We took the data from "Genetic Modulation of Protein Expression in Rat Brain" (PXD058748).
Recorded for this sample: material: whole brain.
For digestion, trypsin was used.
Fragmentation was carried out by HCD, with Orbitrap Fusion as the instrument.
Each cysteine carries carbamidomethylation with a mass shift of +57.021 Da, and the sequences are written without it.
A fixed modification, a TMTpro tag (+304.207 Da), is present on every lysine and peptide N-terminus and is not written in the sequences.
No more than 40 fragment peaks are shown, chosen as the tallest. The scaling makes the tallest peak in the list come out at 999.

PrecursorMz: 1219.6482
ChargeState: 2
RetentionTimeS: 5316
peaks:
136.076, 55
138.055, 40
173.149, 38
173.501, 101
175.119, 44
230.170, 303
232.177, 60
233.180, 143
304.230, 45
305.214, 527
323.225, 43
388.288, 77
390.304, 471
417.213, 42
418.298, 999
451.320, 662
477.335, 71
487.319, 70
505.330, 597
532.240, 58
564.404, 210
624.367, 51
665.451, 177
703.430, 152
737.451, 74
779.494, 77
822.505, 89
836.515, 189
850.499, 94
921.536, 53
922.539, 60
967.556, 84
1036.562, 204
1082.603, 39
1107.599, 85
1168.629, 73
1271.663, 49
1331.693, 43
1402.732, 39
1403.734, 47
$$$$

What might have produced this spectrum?
1) ISPTFADAYSNMGNTLK (0.99)

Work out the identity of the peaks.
{"136.076": "imm Y", "305.214": "whole tag", "390.304": "a1", "417.213": "internal PTFA", "418.298": "b1", "451.320": "y1", "477.335": "a2", "487.319": "b2-H2O", "505.330": "b2", "532.240": "internal PTFAD", "564.404": "y2", "665.451": "y3", "703.430": "b4", "779.494": "y4", "822.505": "a5", "836.515": "y5", "850.499": "b5", "921.536": "b6", "922.539": "b6 isotope", "967.556": "y6", "1036.562": "b7", "1107.599": "b8", "1168.629": "y8", "1331.693": "y9", "1402.732": "y10", "1403.734": "y10 isotope"}

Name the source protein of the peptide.
UDP-N-acetylglucosamine--peptide N-acetylglucosaminyltransferase 110 kDa subunit (Ogt, P56558), residues 380 to 396.

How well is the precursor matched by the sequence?
Against the calculated m/z of 1219.6477, the error is +0.4 ppm.

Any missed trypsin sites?
No missed sites.